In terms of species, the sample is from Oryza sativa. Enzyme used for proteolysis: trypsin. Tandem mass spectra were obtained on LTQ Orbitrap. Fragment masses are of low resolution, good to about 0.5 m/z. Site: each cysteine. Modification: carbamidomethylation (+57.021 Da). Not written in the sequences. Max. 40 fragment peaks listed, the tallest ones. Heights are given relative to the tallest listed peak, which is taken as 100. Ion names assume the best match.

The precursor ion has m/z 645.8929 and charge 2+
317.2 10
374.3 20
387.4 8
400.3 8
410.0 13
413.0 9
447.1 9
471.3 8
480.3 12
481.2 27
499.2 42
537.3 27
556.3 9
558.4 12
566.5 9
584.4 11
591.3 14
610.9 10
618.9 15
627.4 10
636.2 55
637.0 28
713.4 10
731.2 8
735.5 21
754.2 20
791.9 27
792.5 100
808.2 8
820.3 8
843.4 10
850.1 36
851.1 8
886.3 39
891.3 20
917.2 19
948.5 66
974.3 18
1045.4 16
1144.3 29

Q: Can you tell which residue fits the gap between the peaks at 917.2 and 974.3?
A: Taking the difference yields 57.1, in agreement with glycine (G), residue mass 57.0.

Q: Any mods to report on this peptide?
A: None to report.

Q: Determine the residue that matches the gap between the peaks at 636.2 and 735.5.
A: Subtraction gives 99.3, which matches the residue mass of valine (V) (99.1).

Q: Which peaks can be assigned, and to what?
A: 317.2 is y3 +AVK, 374.3 is y4 +G, 537.3 is y5 +Y, 636.2 is y6 +V, 735.5 is y7 +V, 792.5 is y8 +G, 891.3 is y9 +V, 948.5 is y10 +G, 400.3 is b5, 499.2 is b6 +V, 556.3 is b7 +G, 754.2 is b9 +VV, 917.2 is b10 +Y, 974.3 is b11 +G, 1045.4 is b12 +A, 481.2 is b6-H2O, 471.3 is a6

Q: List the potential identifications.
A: ASALGVGVVYGAVK
Conf.: near certain

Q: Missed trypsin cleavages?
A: No missed cleavages.

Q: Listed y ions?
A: y3, y4, y5, y6, y7, y8, y9 and y10.

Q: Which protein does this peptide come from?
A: OSJNBb0050O03.8 protein (Os04g0117100, A3AQB2), residues 20 to 33.

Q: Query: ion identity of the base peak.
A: m/z 792.5 is due to y8, that is, the last 8 residues (GVVYGAVK), charge 1+.